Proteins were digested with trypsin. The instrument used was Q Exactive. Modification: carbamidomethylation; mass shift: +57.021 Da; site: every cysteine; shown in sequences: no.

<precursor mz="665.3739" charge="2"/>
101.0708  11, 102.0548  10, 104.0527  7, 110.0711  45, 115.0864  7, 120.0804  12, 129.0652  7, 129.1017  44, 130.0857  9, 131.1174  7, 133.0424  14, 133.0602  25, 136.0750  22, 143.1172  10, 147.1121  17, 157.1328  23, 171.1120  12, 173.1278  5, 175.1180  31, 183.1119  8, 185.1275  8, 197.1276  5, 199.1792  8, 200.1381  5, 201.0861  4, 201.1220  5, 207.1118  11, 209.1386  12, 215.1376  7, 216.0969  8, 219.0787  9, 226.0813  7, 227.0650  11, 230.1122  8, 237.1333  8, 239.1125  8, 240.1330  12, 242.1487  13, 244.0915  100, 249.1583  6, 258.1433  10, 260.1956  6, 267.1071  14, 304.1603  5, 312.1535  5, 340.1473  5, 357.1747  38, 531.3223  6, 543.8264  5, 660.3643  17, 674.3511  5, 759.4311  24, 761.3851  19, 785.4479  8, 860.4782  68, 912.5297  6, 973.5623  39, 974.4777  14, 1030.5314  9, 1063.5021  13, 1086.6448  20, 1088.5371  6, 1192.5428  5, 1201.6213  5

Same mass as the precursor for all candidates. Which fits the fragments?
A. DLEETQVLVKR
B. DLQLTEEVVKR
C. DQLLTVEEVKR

Candidate C. b and y ions with a match: 1 for A, 5 for B and 10 for C.

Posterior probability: 0.99
Fragment matches:
244.0915  b2
860.4782  y7
973.5623  y8
357.1747  b3
175.1180  y1
759.4311  y6
1086.6448  y9
660.3643  y5
242.1487  int. QL
227.0650  b2-NH3
101.0708  immonium Q
102.0548  immonium E
216.0969  a2
183.1119  int. TV-H2O
226.0813  b2-H2O
215.1376  int. LT
531.3223  y4
543.8264  y9++
197.1276  int. LT-H2O
201.1220  int. TV
173.1278  int. TV-CO
340.1473  b3-NH3